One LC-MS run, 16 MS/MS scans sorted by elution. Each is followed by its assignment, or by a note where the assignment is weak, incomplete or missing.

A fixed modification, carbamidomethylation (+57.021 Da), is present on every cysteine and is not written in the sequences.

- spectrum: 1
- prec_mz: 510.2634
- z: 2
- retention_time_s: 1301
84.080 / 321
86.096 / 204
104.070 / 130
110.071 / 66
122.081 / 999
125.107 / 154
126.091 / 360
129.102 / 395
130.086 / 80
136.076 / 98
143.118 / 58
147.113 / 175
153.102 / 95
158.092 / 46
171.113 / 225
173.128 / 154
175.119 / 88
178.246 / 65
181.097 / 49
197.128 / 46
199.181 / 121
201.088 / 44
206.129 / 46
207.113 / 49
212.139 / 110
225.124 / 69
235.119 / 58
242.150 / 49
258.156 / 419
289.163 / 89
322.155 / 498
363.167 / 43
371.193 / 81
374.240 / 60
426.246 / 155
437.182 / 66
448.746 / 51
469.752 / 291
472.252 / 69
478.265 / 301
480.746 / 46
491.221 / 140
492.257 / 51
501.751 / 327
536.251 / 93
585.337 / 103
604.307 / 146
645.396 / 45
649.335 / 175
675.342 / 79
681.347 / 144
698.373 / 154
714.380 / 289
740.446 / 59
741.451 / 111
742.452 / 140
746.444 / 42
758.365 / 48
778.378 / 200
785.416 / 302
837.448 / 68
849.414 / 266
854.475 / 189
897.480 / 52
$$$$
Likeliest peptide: [+42.0106]-KAELVDM[+15.9949]R [90%]
Theoretical neutral mass: 1018.5117 Da | Share of listed intensity explained: 47%
Peaks accounted for:
175.119 → y1
322.155 → y2
437.182 → y3
536.251 → y4
649.335 → y5
778.378 → y6
849.414 → y7
171.113 → b1
242.150 → b2
371.193 → b3
698.373 → b6
158.092 → y1-NH3
258.156 → y2-CH4SO
472.252 → y4-CH4SO
585.337 → y5-CH4SO
714.380 → y6-CH4SO
785.416 → y7-CH4SO
225.124 → b2-NH3
681.347 → b6-NH3
143.118 → a1
478.265 → prec-CH4SO++
501.751 → prec-NH3++
84.080 → immonium K-NH3
86.096 → immonium L/I

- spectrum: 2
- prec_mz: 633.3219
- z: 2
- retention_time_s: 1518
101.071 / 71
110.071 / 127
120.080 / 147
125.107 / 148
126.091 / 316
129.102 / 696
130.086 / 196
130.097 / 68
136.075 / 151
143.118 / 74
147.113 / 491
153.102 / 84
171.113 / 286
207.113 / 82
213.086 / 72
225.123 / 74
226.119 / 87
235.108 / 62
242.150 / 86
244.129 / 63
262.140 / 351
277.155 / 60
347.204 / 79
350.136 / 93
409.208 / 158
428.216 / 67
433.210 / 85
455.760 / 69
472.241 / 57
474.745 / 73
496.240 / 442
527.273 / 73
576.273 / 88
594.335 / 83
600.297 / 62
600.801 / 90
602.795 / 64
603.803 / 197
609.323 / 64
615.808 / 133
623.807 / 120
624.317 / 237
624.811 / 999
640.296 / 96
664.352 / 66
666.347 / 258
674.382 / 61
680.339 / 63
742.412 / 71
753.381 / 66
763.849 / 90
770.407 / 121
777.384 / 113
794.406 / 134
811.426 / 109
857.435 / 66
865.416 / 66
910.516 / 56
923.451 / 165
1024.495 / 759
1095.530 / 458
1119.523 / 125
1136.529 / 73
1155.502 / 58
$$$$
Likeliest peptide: [+42.0106]-KATEQGISFDK [90%]
Theoretical neutral mass: 1264.6299 Da | Share of listed intensity explained: 71%
Peaks accounted for:
147.113 → y1
262.140 → y2
409.208 → y3
496.240 → y4
609.323 → y5
666.347 → y6
794.406 → y7
923.451 → y8
1024.495 → y9
1095.530 → y10
171.113 → b1
242.150 → b2
472.241 → b4
600.297 → b5
770.407 → b7
857.435 → b8
1119.523 → b10
129.102 → y1-H2O
130.086 → y1-NH3
244.129 → y2-H2O
777.384 → y7-NH3
225.123 → b2-NH3
640.296 → b6-NH3
753.381 → b7-NH3
143.118 → a1
742.412 → a7
624.317 → prec-H2O++
624.811 → prec-NH3++
207.113 → SF-CO internal
235.108 → SF internal
350.136 → SFD internal
428.216 → EQGI internal
101.071 → immonium Q
120.080 → immonium F

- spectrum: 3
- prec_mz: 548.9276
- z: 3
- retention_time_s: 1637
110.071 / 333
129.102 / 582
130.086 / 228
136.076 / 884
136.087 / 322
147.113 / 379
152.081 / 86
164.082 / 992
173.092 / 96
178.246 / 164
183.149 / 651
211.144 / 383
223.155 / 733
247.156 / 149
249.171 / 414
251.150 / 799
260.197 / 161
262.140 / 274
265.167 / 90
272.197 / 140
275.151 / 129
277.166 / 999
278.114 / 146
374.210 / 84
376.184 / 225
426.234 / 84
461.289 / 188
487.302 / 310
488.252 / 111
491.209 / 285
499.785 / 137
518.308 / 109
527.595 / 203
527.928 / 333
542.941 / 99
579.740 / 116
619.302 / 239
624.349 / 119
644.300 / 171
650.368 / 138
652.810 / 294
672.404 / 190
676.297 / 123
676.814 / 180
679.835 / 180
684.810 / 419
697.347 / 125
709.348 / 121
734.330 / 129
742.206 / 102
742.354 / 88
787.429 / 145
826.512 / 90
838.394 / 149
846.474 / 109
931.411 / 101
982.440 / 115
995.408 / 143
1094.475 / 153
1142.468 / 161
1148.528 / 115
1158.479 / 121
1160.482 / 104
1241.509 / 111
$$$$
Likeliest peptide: [+26.0157]-HLPIYNM[+15.9949]DKDNDK [85%]
Theoretical neutral mass: 1643.7614 Da | Share of listed intensity explained: 65%
Peaks accounted for:
147.113 → y1
262.140 → y2
376.184 → y3
491.209 → y4
619.302 → y5
734.330 → y6
995.408 → y8
1158.479 → y9
579.740 → y9++
684.810 → y11++
164.082 → b1
277.166 → b2
487.302 → b4
650.368 → b5
129.102 → y1-H2O
130.086 → y1-NH3
931.411 → y8-CH4SO
1094.475 → y9-CH4SO
652.810 → y11-CH4SO++
676.297 → y11-NH3++
136.087 → a1
249.171 → a2
527.595 → prec-CH4SO+++
183.149 → LP-CO internal
211.144 → LP internal
278.114 → YN internal
374.210 → PIY internal
488.252 → PIYN internal
110.071 → immonium H
136.076 → immonium Y
527.928 → prec-CH4SO+++ iso1

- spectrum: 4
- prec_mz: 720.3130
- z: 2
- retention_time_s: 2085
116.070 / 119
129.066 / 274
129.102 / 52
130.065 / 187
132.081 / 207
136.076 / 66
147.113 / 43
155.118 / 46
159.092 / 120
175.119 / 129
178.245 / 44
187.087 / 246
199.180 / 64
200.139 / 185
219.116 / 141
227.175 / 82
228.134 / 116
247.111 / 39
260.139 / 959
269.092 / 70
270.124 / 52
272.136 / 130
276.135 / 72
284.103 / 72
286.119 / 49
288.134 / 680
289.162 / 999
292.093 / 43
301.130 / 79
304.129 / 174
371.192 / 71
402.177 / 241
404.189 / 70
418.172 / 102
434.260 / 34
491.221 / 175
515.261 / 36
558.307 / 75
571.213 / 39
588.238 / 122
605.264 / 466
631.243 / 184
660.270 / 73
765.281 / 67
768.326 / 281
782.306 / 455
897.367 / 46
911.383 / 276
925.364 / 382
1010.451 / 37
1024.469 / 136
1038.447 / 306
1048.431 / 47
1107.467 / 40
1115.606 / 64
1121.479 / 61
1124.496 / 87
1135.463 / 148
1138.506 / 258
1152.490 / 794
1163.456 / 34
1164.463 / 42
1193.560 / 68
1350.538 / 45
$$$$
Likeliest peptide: unknown

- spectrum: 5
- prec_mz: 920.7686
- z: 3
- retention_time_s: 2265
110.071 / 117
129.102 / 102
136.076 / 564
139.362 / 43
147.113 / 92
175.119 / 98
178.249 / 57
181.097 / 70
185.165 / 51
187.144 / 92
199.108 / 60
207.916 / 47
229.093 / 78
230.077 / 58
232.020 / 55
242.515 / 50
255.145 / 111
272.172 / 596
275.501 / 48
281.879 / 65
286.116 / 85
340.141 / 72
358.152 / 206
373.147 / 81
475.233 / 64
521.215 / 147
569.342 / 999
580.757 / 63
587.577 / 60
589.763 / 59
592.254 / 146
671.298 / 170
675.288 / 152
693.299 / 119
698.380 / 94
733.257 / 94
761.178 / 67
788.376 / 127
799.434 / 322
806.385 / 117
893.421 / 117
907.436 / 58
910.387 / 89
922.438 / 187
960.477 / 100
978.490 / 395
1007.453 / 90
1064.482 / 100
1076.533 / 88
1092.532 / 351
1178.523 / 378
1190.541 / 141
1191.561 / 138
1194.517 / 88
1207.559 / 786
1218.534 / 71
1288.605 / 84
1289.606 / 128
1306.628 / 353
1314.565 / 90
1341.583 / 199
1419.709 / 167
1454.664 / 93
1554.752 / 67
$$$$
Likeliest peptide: none found

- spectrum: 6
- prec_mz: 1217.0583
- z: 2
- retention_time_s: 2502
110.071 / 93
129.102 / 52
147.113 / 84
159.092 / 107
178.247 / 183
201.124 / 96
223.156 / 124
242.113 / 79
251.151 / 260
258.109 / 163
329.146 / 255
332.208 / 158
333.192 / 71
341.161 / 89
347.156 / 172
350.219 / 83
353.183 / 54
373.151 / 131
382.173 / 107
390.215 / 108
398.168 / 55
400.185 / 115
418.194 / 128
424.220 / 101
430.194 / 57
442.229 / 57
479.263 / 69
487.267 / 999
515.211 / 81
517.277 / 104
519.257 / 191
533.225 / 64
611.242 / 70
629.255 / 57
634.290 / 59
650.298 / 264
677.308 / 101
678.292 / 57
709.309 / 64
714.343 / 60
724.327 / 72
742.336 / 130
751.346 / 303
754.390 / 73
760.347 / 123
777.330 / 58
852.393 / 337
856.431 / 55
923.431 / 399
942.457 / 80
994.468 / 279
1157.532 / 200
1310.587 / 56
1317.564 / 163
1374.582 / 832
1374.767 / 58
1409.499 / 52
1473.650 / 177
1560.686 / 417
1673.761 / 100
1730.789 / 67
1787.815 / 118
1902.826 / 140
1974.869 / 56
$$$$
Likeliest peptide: ISSTAADGGLSVGCYAATTM[+31.9898]PGWK [90%]
Theoretical neutral mass: 2432.0988 Da | Share of listed intensity explained: 64%
Peaks accounted for:
147.113 → y1
333.192 → y2
390.215 → y3
487.267 → y4
650.298 → y5
751.346 → y6
852.393 → y7
923.431 → y8
994.468 → y9
1157.532 → y10
1317.564 → y11
1374.582 → y12
1473.650 → y13
1560.686 → y14
1673.761 → y15
1730.789 → y16
1787.815 → y17
1902.826 → y18
201.124 → b2
760.347 → b9
129.102 → y1-H2O
442.229 → b5-H2O
742.336 → b9-H2O
942.457 → b11-H2O
258.109 → AAD internal
341.161 → PGW internal
347.156 → SSTA internal
159.092 → immonium W

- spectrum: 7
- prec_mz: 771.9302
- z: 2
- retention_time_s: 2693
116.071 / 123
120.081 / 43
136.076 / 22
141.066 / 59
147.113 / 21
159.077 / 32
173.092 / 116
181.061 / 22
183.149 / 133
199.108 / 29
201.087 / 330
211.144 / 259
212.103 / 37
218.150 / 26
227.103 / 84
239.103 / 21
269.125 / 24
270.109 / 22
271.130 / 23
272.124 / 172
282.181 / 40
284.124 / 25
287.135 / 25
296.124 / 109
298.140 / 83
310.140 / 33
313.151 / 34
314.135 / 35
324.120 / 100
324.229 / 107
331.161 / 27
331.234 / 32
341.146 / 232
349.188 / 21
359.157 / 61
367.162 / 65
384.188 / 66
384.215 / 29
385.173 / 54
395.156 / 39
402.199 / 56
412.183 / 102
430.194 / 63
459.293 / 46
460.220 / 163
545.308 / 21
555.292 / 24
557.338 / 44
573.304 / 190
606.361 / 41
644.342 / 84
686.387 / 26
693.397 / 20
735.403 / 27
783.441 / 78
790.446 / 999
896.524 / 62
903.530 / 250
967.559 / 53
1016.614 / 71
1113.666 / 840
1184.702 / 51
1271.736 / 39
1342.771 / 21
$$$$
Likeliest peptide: GE[+14.0157]ASAPIIPSFQIAK [90%]
Theoretical neutral mass: 1541.8453 Da | Share of listed intensity explained: 78%
Peaks accounted for:
147.113 → y1
218.150 → y2
331.234 → y3
459.293 → y4
606.361 → y5
693.397 → y6
790.446 → y7
903.530 → y8
1016.614 → y9
1113.666 → y10
557.338 → y10++
1184.702 → y11
1271.736 → y12
1342.771 → y13
201.087 → b2
272.124 → b3
359.157 → b4
430.194 → b5
341.146 → b4-H2O
412.183 → b5-H2O
735.403 → b8-H2O
173.092 → a2
331.161 → a4
402.199 → a5
141.066 → AS-H2O internal
159.077 → AS internal
183.149 → PI-CO internal
211.144 → PI internal
282.181 → API internal
324.229 → PII internal
460.220 → PSFQ internal
573.304 → PSFQI internal
644.342 → PSFQIA internal
120.081 → immonium F

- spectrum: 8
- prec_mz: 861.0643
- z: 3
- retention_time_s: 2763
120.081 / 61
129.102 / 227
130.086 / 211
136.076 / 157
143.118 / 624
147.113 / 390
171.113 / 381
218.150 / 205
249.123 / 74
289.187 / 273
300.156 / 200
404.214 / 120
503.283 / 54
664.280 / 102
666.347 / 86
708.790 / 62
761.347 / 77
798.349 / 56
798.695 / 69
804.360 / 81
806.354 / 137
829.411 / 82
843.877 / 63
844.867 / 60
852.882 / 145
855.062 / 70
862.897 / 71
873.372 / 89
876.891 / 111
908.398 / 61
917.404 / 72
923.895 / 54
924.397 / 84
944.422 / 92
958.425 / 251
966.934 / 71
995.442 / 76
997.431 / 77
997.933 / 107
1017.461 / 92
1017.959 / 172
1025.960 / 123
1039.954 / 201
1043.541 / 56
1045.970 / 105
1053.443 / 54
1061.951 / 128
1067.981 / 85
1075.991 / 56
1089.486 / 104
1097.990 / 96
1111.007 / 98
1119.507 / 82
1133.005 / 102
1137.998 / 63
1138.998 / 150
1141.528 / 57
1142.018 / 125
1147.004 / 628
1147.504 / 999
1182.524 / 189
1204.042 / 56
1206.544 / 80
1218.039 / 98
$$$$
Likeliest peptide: no confident match

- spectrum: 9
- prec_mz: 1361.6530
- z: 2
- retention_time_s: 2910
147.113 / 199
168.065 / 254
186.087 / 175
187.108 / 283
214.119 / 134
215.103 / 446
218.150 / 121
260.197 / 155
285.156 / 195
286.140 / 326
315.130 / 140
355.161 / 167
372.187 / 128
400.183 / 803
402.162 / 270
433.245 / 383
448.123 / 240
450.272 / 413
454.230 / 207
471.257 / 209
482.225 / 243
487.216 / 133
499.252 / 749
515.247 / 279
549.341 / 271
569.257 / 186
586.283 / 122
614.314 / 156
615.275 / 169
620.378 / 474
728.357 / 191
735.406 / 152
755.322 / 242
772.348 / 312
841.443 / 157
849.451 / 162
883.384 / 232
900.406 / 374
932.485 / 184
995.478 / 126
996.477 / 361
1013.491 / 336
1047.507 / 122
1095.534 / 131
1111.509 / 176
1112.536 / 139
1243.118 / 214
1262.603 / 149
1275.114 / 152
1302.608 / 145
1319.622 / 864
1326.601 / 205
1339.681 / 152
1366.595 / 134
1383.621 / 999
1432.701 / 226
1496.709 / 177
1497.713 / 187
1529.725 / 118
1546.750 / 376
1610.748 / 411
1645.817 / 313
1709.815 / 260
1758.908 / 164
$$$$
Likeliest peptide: DVANVSGEQIVNIGSQDM[+15.9949]NDAVW[+3.9949]LK [90%]
Theoretical neutral mass: 2721.2916 Da | Share of listed intensity explained: 83%
Peaks accounted for:
147.113 → y1
260.197 → y2
450.272 → y3
549.341 → y4
620.378 → y5
735.406 → y6
849.451 → y7
996.477 → y8
1111.509 → y9
1326.601 → y11
1383.621 → y12
1496.709 → y13
1610.748 → y14
1709.815 → y15
215.103 → b2
286.140 → b3
400.183 → b4
499.252 → b5
586.283 → b6
772.348 → b8
900.406 → b9
1013.491 → b10
1339.681 → b13
433.245 → y3-NH3
932.485 → y8-CH4SO
1047.507 → y9-CH4SO
1262.603 → y11-CH4SO
1319.622 → y12-CH4SO
1366.595 → y12-NH3
1432.701 → y13-CH4SO
1546.750 → y14-CH4SO
1645.817 → y15-CH4SO
1758.908 → y16-CH4SO
482.225 → b5-NH3
569.257 → b6-NH3
755.322 → b8-NH3
883.384 → b9-NH3
995.478 → b10-H2O
1095.534 → b11-NH3
187.108 → a2
372.187 → a4
471.257 → a5
186.087 → AN internal
214.119 → NV internal
285.156 → VAN internal
315.130 → GEQ internal
402.162 → SGEQ internal
1497.713 → y13 iso1

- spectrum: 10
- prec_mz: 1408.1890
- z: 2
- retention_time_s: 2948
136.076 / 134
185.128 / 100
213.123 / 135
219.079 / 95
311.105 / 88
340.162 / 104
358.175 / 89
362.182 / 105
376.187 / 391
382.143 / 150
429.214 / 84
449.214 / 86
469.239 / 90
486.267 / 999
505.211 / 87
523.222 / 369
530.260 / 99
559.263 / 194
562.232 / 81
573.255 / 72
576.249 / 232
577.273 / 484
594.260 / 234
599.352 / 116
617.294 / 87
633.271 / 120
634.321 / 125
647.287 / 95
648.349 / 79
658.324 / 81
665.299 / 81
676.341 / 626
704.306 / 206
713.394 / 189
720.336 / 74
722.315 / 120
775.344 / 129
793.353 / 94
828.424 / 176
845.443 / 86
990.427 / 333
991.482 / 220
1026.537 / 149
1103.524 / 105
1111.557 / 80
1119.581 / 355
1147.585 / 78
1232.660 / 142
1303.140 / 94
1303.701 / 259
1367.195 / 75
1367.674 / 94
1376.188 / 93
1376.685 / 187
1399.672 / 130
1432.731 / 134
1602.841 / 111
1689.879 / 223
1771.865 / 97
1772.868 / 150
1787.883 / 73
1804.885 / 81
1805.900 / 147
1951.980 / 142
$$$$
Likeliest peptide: [+42.0106]-GLYM[+15.9949]AAGAAFDSGIEAIKYDNLPNQK [85%]
Theoretical neutral mass: 2814.3534 Da | Share of listed intensity explained: 66%
Peaks accounted for:
486.267 → y4
599.352 → y5
713.394 → y6
828.424 → y7
991.482 → y8
1119.581 → y9
1232.660 → y10
1303.701 → y11
1432.731 → y12
1602.841 → y14
1689.879 → y15
845.443 → y15++
1951.980 → y17
1111.557 → y21++
213.123 → b2
376.187 → b3
523.222 → b4
594.260 → b5
665.299 → b6
722.315 → b7
793.353 → b8
469.239 → y4-NH3
1787.883 → y16-NH3
358.175 → b3-H2O
505.211 → b4-H2O
530.260 → b5-CH4SO
576.249 → b5-H2O
647.287 → b6-H2O
658.324 → b7-CH4SO
704.306 → b7-H2O
775.344 → b8-H2O
185.128 → a2
1376.188 → prec-CH4SO++
1399.672 → prec-NH3++
219.079 → M[+15.9949]A internal
311.105 → YM[+15.9949] internal
340.162 → PNQ internal
382.143 → YM[+15.9949]A internal
136.076 → immonium Y
1376.685 → prec-CH4SO++ iso1

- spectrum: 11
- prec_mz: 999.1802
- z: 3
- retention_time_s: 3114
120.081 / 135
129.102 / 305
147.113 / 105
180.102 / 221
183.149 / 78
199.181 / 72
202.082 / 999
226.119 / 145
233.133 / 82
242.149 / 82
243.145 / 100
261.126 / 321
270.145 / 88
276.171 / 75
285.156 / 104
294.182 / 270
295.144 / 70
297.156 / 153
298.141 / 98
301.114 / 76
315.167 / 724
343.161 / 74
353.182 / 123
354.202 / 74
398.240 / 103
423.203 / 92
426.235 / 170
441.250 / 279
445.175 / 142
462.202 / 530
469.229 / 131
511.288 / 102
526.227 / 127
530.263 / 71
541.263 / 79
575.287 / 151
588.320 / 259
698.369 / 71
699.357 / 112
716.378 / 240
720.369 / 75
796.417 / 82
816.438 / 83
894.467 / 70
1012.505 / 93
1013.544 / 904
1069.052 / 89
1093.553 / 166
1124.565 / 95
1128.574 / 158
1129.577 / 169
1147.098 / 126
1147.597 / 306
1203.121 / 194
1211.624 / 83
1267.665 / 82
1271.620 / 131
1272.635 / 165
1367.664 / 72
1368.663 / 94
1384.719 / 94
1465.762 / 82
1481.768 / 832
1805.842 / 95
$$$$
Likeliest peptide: SNLM[+15.9949]LQGVIDNANKPIE[+14.0157]DPTVQFFFK [90%]
Theoretical neutral mass: 2994.5161 Da | Share of listed intensity explained: 82%
Peaks accounted for:
147.113 → y1
294.182 → y2
441.250 → y3
588.320 → y4
716.378 → y5
1013.544 → y8
1128.574 → y9
1271.620 → y10
1384.719 → y11
1481.768 → y12
1012.505 → y17++
1069.052 → y18++
1147.098 → y20++
1267.665 → y22++
202.082 → b2
315.167 → b3
462.202 → b4
575.287 → b5
1272.635 → b12
129.102 → y1-H2O
276.171 → y2-H2O
699.357 → y5-NH3
297.156 → b3-H2O
298.141 → b3-NH3
445.175 → b4-NH3
511.288 → b5-CH4SO
1368.663 → b13-H2O
233.133 → LM[+15.9949]-CO internal
242.149 → LQ internal
243.145 → NK internal
261.126 → LM[+15.9949] internal
285.156 → QGV internal
295.144 → FF internal
301.114 → DNA internal
343.161 → IDN internal
354.202 → PIE[+14.0157] internal
398.240 → LQGV internal
423.203 → QFF internal
426.235 → PTVQ internal
469.229 → PIE[+14.0157]D internal
720.369 → PTVQFF internal
120.081 → immonium F
1129.577 → y9 iso1
1147.597 → y20++ iso1

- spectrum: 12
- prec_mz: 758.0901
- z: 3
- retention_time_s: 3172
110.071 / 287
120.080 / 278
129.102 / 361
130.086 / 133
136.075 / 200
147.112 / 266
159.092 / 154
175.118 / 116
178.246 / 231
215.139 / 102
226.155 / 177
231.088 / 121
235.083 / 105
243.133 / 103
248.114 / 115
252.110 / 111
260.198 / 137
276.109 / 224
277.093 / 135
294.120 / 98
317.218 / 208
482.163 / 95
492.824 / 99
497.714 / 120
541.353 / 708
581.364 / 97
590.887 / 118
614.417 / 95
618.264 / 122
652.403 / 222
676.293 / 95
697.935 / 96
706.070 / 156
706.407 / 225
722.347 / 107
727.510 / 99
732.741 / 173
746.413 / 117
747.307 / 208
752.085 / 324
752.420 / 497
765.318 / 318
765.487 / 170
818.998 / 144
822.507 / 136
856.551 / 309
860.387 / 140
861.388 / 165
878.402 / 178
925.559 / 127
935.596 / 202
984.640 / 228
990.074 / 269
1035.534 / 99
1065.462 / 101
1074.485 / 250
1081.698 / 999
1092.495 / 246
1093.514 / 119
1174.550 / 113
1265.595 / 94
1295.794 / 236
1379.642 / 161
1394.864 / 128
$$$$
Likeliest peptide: [+42.0106]-NHENVELVDVPKELLALGLK [90%]
Theoretical neutral mass: 2271.2474 Da | Share of listed intensity explained: 71%
Peaks accounted for:
147.112 → y1
260.198 → y2
317.218 → y3
727.510 → y7
856.551 → y8
984.640 → y9
492.824 → y9++
1081.698 → y10
541.353 → y10++
590.887 → y11++
1295.794 → y12
1394.864 → y13
697.935 → y13++
818.998 → y15++
925.559 → y17++
990.074 → y18++
706.070 → y19+++
294.120 → b2
765.318 → b6
878.402 → b7
1092.495 → b9
129.102 → y1-H2O
130.086 → y1-NH3
276.109 → b2-H2O
277.093 → b2-NH3
618.264 → b5-H2O
747.307 → b6-H2O
860.387 → b7-H2O
1074.485 → b9-H2O
752.085 → prec-H2O+++
752.420 → prec-NH3+++
215.139 → EL-CO internal
226.155 → PK internal
243.133 → EL internal
581.364 → PKELL internal
652.403 → PKELLA internal
110.071 → immonium H
706.407 → y19+++ iso1

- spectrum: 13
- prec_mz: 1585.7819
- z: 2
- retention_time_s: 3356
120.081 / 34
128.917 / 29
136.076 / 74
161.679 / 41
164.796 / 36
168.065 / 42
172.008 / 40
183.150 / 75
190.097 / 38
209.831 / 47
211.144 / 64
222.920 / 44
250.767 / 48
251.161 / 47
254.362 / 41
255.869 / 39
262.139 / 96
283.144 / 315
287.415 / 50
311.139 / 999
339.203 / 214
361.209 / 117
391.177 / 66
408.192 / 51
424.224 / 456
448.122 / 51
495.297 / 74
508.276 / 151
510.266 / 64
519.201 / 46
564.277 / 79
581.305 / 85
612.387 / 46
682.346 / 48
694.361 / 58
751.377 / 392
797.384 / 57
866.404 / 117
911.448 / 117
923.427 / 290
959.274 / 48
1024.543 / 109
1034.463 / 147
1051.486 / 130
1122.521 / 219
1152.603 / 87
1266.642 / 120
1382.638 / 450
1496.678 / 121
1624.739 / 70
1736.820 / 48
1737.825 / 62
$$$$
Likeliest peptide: YFIVPLQGNATTQLQNPYAQGN[+0.9840]GWFVDK [99%]
Theoretical neutral mass: 3169.5509 Da | Share of listed intensity explained: 76%
Peaks accounted for:
262.139 → y2
361.209 → y3
508.276 → y4
694.361 → y5
751.377 → y6
866.404 → y7
923.427 → y8
1051.486 → y9
1122.521 → y10
1382.638 → y12
1496.678 → y13
1624.739 → y14
1737.825 → y15
311.139 → b2
424.224 → b3
1034.463 → y9-NH3
283.144 → a2
183.150 → PL-CO internal
211.144 → PL internal
339.203 → PLQ internal
391.177 → GWF internal
510.266 → PLQGN internal
581.305 → PLQGNA internal
120.081 → immonium F
136.076 → immonium Y

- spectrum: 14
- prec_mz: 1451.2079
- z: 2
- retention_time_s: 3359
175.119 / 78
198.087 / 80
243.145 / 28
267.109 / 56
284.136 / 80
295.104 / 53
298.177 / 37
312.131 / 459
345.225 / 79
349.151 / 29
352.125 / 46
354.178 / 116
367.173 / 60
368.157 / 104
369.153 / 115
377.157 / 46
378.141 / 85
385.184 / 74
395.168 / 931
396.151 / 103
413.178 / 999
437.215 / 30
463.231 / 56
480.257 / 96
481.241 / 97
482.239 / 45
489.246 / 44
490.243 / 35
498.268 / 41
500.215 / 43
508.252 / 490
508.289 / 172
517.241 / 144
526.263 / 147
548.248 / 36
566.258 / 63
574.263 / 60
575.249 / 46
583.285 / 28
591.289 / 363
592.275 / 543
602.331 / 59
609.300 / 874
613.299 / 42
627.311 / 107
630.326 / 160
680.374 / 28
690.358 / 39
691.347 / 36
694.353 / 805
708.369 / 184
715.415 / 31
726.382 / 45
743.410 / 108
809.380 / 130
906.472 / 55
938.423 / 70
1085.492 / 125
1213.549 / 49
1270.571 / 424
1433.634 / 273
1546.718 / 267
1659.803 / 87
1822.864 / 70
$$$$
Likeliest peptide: [+26.0157]-NGNTITVPAGQYILYGQFEDGEYGIR [90%]
Theoretical neutral mass: 2900.3981 Da | Share of listed intensity explained: 76%
Peaks accounted for:
175.119 → y1
345.225 → y3
508.289 → y4
694.353 → y6
809.380 → y7
938.423 → y8
1085.492 → y9
1213.549 → y10
1270.571 → y11
1433.634 → y12
1546.718 → y13
1659.803 → y14
1822.864 → y15
198.087 → b2
312.131 → b3
413.178 → b4
526.263 → b5
627.311 → b6
726.382 → b7
295.104 → b3-NH3
395.168 → b4-H2O
396.151 → b4-NH3
508.252 → b5-H2O
609.300 → b6-H2O
708.369 → b7-H2O
284.136 → a3
385.184 → a4
498.268 → a5
298.177 → TVP internal
349.151 → GQY internal
354.178 → PAGQ internal
517.241 → PAGQY internal
630.326 → PAGQYI internal

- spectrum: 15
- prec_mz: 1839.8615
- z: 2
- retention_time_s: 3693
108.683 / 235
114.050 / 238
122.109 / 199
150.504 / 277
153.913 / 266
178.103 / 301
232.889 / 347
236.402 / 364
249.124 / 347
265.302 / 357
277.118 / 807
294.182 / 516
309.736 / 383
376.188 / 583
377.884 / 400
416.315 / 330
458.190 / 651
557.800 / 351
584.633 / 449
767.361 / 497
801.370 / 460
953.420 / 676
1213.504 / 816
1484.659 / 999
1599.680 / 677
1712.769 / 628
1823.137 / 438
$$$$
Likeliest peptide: FEVLNDDITFTIDGNTAVLN[+0.9840]GTIMEGETQEDFK with an M+1 precursor [90%]
Theoretical neutral mass: 3676.6978 Da | Share of listed intensity explained: 57%
Peaks accounted for:
294.182 → y2
767.361 → y6
953.420 → y8
1213.504 → y10
1484.659 → y13
1599.680 → y14
1712.769 → y15
277.118 → b2
376.188 → b3
249.124 → a2
458.190 → LNDD internal

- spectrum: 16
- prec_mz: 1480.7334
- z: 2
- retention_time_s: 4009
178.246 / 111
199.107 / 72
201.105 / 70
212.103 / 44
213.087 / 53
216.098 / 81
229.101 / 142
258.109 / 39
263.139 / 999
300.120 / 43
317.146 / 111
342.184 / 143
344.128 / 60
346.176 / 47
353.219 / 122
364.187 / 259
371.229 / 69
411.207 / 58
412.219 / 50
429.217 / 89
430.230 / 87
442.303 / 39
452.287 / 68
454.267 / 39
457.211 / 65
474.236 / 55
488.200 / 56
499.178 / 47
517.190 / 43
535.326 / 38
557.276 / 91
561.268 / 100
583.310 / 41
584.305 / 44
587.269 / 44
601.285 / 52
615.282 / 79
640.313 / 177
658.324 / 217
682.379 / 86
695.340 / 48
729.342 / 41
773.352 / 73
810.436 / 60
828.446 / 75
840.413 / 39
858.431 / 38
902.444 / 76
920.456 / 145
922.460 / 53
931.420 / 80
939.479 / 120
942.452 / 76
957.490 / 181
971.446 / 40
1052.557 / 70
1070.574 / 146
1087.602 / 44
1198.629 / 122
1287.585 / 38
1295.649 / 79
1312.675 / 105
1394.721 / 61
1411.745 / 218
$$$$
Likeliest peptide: VGLTVTEQELQNVLNEGTDPMLSQTPF [90%]
Theoretical neutral mass: 2959.4485 Da | Share of listed intensity explained: 75%
Peaks accounted for:
263.139 → y2
364.187 → y3
920.456 → y8
371.229 → b4
828.446 → b8
957.490 → b9
1070.574 → b10
1198.629 → b11
1312.675 → b12
1411.745 → b13
346.176 → y3-H2O
474.236 → y4-H2O
561.268 → y5-H2O
902.444 → y8-H2O
353.219 → b4-H2O
452.287 → b5-H2O
682.379 → b7-H2O
810.436 → b8-H2O
939.479 → b9-H2O
1052.557 → b10-H2O
1295.649 → b12-NH3
1394.721 → b13-NH3
199.107 → TP internal
201.105 → PM-CO internal
213.087 → DP internal
216.098 → SQ internal
229.101 → PM internal
258.109 → EQ internal
317.146 → SQT internal
342.184 → PML internal
344.128 → DPM internal
429.217 → PMLS internal
430.230 → LSQT internal
457.211 → DPML internal
488.200 → TEQE internal
557.276 → PMLSQ internal
658.324 → PMLSQT internal

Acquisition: In terms of species, the sample is from Prevotella intermedia ATCC 25611 = DSM 20706. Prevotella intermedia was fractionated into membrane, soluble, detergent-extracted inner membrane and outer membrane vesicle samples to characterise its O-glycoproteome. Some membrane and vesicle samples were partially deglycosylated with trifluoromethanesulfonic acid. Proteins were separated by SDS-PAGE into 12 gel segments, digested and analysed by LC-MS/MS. Conditions of this sample: strain: ATCC 25611. Proteins were digested with trypsin. Instrument for these spectra: Orbitrap Fusion Lumos.